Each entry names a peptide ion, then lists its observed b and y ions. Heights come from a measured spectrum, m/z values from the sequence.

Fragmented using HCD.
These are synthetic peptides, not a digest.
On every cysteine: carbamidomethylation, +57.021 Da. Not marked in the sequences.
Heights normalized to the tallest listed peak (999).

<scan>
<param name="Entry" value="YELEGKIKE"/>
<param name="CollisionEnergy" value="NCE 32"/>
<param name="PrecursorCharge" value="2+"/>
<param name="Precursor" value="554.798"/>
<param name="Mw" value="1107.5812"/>
<mz>293.1132 816.4825 703.3985 574.3559 945.5251 276.1554 720.3563 408.7449 148.0604 389.2395 406.1973 833.4404 473.2662 517.3344 535.2399 592.2613</mz>
<intensity>999 959 410 400 270 250 230 140 90 90 90 70 60 40 30 20</intensity>
<annotation>"b2" "y7" "y6" "y5" "y8" "y2" "b6" "y7++" "y1" "y3" "b3" "b7" "y8++" "y4" "b4" "b5"</annotation>
</scan>

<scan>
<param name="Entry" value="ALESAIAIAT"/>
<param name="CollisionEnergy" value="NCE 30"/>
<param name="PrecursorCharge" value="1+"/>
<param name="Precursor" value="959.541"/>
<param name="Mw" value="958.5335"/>
<mz>472.2402 656.3614 585.3243 185.1284 401.2031 840.4825 314.1711 769.4454</mz>
<intensity>999 869 699 290 290 280 250 110</intensity>
<annotation>"b5" "b7" "b6" "b2" "b4" "b9" "b3" "b8"</annotation>
</scan>

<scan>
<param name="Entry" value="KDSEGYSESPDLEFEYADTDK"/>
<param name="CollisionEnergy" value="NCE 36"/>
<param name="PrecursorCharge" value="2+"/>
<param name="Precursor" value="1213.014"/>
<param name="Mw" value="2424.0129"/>
<mz>478.2144 712.3148 549.2515 363.1874 244.1292 262.1397 147.1128 460.2038 988.4258 331.1612 841.3574 983.3953 1195.4750 1230.5525 767.3206 680.2886 896.3632 1442.6322 1437.6016</mz>
<intensity>999 931 852 840 659 613 522 500 488 352 329 318 261 250 227 216 216 216 204</intensity>
<annotation>"y4" "y6" "y5" "y3" "b2" "y2" "y1" "b4" "y8" "b3" "y7" "b9" "b11" "y10" "b7" "b6" "b8" "y12" "b13"</annotation>
</scan>

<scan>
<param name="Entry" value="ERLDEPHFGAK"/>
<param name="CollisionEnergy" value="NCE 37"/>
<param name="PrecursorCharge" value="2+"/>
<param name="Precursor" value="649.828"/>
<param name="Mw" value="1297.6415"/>
<mz>643.3046 514.2620 439.2118 147.1128 422.2398 740.3574 275.1714 541.2567 877.4163 656.3515 218.1499 286.1510 559.2987 512.7460 585.3067 576.7753 1024.4846 1013.5051</mz>
<intensity>999 749 739 609 559 480 460 450 440 200 190 150 150 120 120 100 80 70</intensity>
<annotation>"b5" "b4" "b7++" "y1" "y4" "b6" "y3" "b9++" "b7" "y6" "y2" "b2" "y5" "b8++" "y10++" "b10++" "b8" "y9"</annotation>
</scan>

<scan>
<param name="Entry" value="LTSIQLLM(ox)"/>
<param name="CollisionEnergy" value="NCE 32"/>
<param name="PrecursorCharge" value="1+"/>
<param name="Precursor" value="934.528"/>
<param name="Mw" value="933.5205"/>
<mz>279.1373 166.0532 543.3137 656.3978 215.1390 392.2214 302.1711 415.2551 520.2800</mz>
<intensity>999 979 683 438 326 265 255 235 224</intensity>
<annotation>"y2" "y1" "b5" "b6" "b2" "y3" "b3" "b4" "y4"</annotation>
</scan>

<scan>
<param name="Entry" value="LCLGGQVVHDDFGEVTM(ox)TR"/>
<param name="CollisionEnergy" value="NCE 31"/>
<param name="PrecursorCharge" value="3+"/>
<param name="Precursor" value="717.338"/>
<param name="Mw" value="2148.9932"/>
<mz>274.1220 882.4045 938.9465 662.2853 1323.5634 1186.5045 809.3822 711.8195 956.4506 524.2497 1071.4775 1422.6318 1018.9619 853.8938 623.3181 212.1047 175.1190 761.3538 276.1666 387.2061 825.3831 423.2020 752.3607</mz>
<intensity>999 869 779 380 360 240 170 160 160 140 140 140 130 120 110 90 80 70 50 50 50 40 40</intensity>
<annotation>"b2" "y16++" "y17++" "y11++" "y11" "y10" "y7" "y12++" "y8" "y4" "y9" "y12" "y18++" "y15++" "y5" "y3++" "y1" "y13++" "y2" "b3" "y14++" "y3" "y6"</annotation>
</scan>